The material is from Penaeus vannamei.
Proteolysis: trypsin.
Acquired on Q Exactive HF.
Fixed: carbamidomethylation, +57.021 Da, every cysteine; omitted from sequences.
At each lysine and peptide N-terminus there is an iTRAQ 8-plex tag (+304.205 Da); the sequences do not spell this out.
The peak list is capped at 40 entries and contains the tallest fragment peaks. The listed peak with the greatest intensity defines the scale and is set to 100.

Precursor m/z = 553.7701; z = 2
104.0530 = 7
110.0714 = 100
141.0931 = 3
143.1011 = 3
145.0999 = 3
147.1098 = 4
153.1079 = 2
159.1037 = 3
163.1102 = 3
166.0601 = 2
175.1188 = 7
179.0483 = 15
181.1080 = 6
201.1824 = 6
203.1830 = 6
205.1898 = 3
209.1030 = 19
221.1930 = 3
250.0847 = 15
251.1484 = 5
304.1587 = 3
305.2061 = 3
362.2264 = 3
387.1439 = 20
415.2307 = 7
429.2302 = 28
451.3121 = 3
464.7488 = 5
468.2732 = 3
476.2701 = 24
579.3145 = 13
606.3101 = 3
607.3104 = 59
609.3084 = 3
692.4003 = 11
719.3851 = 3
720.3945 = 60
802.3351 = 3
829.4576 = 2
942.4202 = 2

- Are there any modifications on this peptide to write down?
  No modification to report.

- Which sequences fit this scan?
  GNMIHAC
How sure: 0.95

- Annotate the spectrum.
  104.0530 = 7 [immonium M]
110.0714 = 100 [immonium H]
141.0931 = 3 [?]
143.1011 = 3 [?]
145.0999 = 3 [?]
147.1098 = 4 [?]
153.1079 = 2 [?]
159.1037 = 3 [?]
163.1102 = 3 [?]
166.0601 = 2 [?]
175.1188 = 7 [?]
179.0483 = 15 [y1]
181.1080 = 6 [internal-HA-CO]
201.1824 = 6 [?]
203.1830 = 6 [?]
205.1898 = 3 [?]
209.1030 = 19 [internal-HA]
221.1930 = 3 [?]
250.0847 = 15 [y2]
251.1484 = 5 [internal-IH]
304.1587 = 3 [?]
305.2061 = 3 [?]
362.2264 = 3 [b1]
387.1439 = 20 [y3]
415.2307 = 7 [?]
429.2302 = 28 [b5²⁺]
451.3121 = 3 [?]
464.7488 = 5 [b6²⁺]
468.2732 = 3 [?]
476.2701 = 24 [b2]
579.3145 = 13 [a3]
606.3101 = 3 [?]
607.3104 = 59 [b3]
609.3084 = 3 [?]
692.4003 = 11 [a4]
719.3851 = 3 [?]
720.3945 = 60 [b4]
802.3351 = 3 [?]
829.4576 = 2 [?]
942.4202 = 2 [?]

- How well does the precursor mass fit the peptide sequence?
  The deviation from the calculated m/z of 553.7730 is -5.3 ppm.

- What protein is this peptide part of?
  Gamma-interferon-inducible lysosomal thiol reductase (GILT, E5L4Q1), residues 87 to 93 (other genes whose proteins hold it: 1).